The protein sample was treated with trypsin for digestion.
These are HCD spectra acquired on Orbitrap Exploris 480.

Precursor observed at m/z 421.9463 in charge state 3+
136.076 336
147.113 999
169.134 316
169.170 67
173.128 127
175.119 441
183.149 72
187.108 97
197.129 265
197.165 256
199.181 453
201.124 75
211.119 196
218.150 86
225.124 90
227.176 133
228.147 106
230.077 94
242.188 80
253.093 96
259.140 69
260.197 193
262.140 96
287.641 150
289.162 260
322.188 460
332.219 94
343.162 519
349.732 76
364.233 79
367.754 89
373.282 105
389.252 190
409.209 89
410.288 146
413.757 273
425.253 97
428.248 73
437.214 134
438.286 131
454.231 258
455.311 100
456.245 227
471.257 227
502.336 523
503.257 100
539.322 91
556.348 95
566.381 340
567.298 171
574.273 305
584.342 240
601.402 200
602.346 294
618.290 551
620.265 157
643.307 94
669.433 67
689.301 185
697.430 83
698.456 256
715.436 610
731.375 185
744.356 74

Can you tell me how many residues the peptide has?
11 amino acid residues.

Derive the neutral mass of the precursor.
Mass (neutral) 1262.817 Da, computed as (m/z − 1.00728) × 3.

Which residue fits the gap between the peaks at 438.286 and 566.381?
The distance between the peaks is 128.095, which fits the residue mass of lysine (K), 128.095.

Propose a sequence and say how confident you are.
ARPLKPVIITR
Estimated confidence: 99%

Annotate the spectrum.
502.336	y(4)
175.119	y(1)
566.381	b(5)
698.456	y(6)
601.402	y(5)
211.119	b(2)-NH3
389.252	y(3)
410.288	a(4)
438.286	b(4)
228.147	b(2)
332.219	b(6)++
349.732	y(6)++
259.140	y(2)-NH3

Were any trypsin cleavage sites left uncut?
There are none.

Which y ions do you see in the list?
y1, y3, y4, y5 and y6.

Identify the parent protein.
Immunoglobulin-binding protein 1 (101741766, A0A8R1WH03), residues 236 to 246.

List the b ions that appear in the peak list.
b2, b4, b5 and b6.